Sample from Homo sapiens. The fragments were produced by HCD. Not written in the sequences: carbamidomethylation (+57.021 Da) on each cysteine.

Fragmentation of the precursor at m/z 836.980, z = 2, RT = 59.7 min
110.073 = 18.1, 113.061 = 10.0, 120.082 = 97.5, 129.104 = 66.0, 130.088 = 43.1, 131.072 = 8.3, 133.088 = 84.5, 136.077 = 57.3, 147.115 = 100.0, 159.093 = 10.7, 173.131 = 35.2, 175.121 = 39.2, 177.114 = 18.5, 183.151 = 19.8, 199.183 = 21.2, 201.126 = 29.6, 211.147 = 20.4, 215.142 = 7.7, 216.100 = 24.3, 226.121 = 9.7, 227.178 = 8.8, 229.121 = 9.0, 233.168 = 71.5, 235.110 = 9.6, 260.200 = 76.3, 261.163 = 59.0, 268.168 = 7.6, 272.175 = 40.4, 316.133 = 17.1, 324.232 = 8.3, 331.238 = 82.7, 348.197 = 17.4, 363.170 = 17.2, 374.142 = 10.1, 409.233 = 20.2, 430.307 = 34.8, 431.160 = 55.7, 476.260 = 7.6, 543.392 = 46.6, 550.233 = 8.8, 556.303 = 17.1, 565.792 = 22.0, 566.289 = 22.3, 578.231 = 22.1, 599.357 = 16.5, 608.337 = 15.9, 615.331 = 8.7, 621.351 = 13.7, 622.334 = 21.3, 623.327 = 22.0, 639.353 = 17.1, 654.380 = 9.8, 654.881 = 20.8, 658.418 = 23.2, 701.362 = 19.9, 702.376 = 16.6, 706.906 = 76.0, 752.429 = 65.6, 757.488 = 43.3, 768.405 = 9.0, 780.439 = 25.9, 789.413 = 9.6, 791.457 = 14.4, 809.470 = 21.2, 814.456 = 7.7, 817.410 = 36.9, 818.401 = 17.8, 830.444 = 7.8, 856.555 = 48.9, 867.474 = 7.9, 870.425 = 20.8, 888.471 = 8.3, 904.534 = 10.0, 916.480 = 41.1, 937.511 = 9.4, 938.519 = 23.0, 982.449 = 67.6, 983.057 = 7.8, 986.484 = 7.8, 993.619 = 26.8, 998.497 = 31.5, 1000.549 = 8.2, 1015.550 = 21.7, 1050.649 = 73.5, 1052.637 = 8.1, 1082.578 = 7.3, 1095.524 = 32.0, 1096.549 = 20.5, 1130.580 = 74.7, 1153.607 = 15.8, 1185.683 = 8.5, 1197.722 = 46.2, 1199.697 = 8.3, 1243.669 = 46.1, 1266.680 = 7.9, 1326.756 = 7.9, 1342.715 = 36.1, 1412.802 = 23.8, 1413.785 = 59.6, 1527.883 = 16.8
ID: LFSQFGHVVDIVALK
Confidence: near certain
Monoisotopic mass: 1671.9348 Da; Share of listed intensity explained: 59%; From protein: U2 small nuclear ribonucleoprotein B'' (SNRPB2, P08579); Species: Homo sapiens; Observed mass: 1671.945 Da
Peak identities: y1 +K 147.12 | y2 +L 260.20 | y3 +A 331.24 | y4 +V 430.31 | y5 +I 543.39 | y6 +D 658.42 | y7 +V 757.49 | y8 +V 856.56 | y9 +H 993.62 | y10 +G 1050.65 | y11 +F 1197.72 | y11++ 599.36 | y13 +SQ 1412.80 | y13++ 706.91 | y14++ +F 780.44 | b2 +LF 261.16 | b3 +S 348.20 | b4 +Q 476.26 | b5 +F 623.33 | b7 +GH 817.41 | b8 +V 916.48 | b9 +V 1015.55 | b10 +D 1130.58 | b10++ 565.79 | b11 +I 1243.67 | b11++ 622.33 | b12 +V 1342.72 | b13 +A 1413.79 | y1-H2O 129.10 | y1-NH3 130.09 | y12-H2O++ 654.38 | y12-NH3++ 654.88 | a2 233.17 | a7 789.41 | internal DI-CO 201.13 | internal SQ 216.10 | internal DI 229.12 | internal FS 235.11 | internal FSQ 363.17 | Imm-H 110.07 | Imm-F 120.08 | b10++ 13C 566.29